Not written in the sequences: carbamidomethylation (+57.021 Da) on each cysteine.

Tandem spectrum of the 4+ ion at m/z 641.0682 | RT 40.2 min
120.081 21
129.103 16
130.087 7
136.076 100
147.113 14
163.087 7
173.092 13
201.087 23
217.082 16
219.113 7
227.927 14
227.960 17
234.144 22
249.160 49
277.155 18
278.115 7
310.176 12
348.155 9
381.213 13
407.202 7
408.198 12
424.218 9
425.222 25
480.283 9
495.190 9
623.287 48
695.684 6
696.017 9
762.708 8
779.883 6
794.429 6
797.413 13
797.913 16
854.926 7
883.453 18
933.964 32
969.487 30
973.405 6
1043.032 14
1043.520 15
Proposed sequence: YLAEFATGN[+0.9840]DRKEAAENSLVAYK [probable]
PTMs: deamidation on N9
Elemental formula: C113H173N29O39
Theoretical neutral mass: 2560.2445 Da
Precursor mass error: -0.3 ppm
Bonds covered: 12 of 22
Peak assignments: 120.081: imm F | 129.103: y1-H2O | 130.087: y1-NH3 | 136.076: imm Y | 147.113: y1 | 173.092: int AT | 201.087: int AE | 219.113: int FA | 249.160: a2 | 277.155: b2 | 310.176: y2 | 348.155: int AEF | 381.213: y3 | 480.283: y4 | 695.684: y19+++ | 696.017: y19+++ isotope | 794.429: y7 | 797.413: y14++ | 797.913: y14++ isotope | 854.926: y15++ | 883.453: y16++ | 933.964: y17++ | 969.487: y18++ | 1043.032: y19++

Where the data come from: Species in the dataset: Mus musculus and Heterocephalus glaber. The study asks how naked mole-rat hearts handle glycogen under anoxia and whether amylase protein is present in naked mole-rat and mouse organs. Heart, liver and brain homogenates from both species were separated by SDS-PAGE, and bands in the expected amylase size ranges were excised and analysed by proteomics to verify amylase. The protease here was trypsin. Instrument used: Orbitrap Exploris 480. Fragmentation used: HCD.